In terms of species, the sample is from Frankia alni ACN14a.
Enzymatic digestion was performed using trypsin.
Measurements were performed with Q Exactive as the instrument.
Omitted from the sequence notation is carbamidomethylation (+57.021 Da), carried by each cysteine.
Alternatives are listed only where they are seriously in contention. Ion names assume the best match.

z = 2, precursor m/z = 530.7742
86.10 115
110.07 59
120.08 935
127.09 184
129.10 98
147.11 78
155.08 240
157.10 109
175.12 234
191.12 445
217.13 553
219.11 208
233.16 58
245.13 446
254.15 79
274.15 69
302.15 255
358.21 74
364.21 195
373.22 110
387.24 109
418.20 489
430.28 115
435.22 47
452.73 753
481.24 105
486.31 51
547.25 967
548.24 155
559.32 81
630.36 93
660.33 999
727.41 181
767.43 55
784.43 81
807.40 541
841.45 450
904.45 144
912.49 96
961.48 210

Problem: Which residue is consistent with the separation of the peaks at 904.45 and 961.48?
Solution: The residue mass of glycine (G) is 57.02, which matches the gap of 57.03.

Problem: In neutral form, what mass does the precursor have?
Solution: It comes to 1059.534 Da, via (m/z − 1.00728) × 2.

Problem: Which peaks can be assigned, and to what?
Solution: 175.12 = y1, 418.20 = y4, 547.25 = y5, 660.33 = y6, 807.40 = y7, 904.45 = y8, 452.73 = y8++, 961.48 = y9, 481.24 = y9++, 157.10 = b2, 254.15 = b3, 129.10 = a2, 127.09 = int. GP-CO, 155.08 = int. GP, 217.13 = int. PF-CO, 245.13 = int. PF, 302.15 = int. GPF, 358.21 = int. PFI, 86.10 = imm(L/I), 120.08 = imm(F)

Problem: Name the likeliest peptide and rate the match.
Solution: VGPFIEGGER
Estimated confidence: 99%

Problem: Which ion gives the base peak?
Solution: That's y6 at m/z 660.33, in other words the last 6 residues (IEGGER), charge 1+.

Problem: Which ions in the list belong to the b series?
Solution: b2 and b3.

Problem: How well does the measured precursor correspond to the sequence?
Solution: The calculated value is m/z 530.7747, and the resulting error is -1.0 ppm.

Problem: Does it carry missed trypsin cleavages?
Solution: Zero.